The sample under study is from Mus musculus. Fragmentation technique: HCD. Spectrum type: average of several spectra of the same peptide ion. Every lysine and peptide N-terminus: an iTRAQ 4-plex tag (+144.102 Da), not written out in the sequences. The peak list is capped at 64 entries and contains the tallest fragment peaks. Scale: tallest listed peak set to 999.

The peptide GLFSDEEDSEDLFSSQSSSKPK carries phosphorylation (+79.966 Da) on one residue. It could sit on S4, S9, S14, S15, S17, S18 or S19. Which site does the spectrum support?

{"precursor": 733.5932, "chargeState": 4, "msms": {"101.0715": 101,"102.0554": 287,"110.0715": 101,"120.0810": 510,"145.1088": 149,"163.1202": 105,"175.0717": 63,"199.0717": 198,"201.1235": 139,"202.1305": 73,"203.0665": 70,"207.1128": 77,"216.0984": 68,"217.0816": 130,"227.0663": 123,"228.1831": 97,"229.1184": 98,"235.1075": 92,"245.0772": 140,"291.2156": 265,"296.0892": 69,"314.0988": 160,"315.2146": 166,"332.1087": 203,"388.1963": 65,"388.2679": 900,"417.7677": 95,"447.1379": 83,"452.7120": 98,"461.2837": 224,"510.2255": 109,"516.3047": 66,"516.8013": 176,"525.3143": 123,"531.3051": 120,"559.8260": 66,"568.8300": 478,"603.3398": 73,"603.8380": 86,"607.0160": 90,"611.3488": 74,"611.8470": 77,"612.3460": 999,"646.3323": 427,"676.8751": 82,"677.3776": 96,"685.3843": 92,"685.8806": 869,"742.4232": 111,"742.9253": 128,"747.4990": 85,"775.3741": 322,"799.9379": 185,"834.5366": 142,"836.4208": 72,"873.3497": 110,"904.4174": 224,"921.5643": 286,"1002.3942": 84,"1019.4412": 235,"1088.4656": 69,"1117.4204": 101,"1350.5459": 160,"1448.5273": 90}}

On the basis of b_6 at 873.3497, b_7 at 1002.3942 and b_8 at 1117.4204, the site that fits is S4, not S9. What is seen for y_9++ at 612.3460, y_10++ at 685.8806 and y_12++ at 799.9379 fits S4 and does not fit S14. The site that agrees with y_8++ at 568.8300, y_9++ at 612.3460 and y_10++ at 685.8806 is S4 and not S15. S4 is the site: GLFS[Phospho]DEEDSEDLFSSQSSSKPK.

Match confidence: 0.99
Fragment ions: 101.0715 = immonium Q, 102.0554 = immonium E, 120.0810 = immonium F, 145.1088 = cleaved tag, 175.0717 = int SS, 199.0717 = int SE-H2O, 201.1235 = int DL-CO, 202.1305 = b_1, 203.0665 = int DS, 207.1128 = int FS-CO, 216.0984 = int SQ, 217.0816 = int SE, 227.0663 = int DE-H2O, 229.1184 = int DL, 235.1075 = int FS, 245.0772 = int DE, 291.2156 = y_1, 314.0988 = int EDS-H2O, 315.2146 = b_2, 332.1087 = int EDS, 388.2679 = y_2, 417.7677 = y_5++, 447.1379 = int DSED, 461.2837 = y_6++, 516.3047 = y_7-H2O++, 516.8013 = y_7-NH3++, 525.3143 = y_7++, 531.3051 = b_4-H3PO4, 559.8260 = y_8-H2O++, 568.8300 = y_8++, 603.3398 = y_9-H2O++, 603.8380 = y_9-NH3++, 612.3460 = y_9++, 646.3323 = b_5-H3PO4, 676.8751 = y_10-H2O++, 677.3776 = y_10-H2O++ isotope, 685.8806 = y_10++, 742.4232 = y_11++, 742.9253 = y_11++ isotope, 747.4990 = y_4, 775.3741 = b_6-H3PO4, 799.9379 = y_12++, 834.5366 = y_5, 873.3497 = b_6, 904.4174 = b_7-H3PO4, 921.5643 = y_6, 1002.3942 = b_7, 1019.4412 = b_8-H3PO4, 1117.4204 = b_8, 1350.5459 = b_11-H3PO4, 1448.5273 = b_11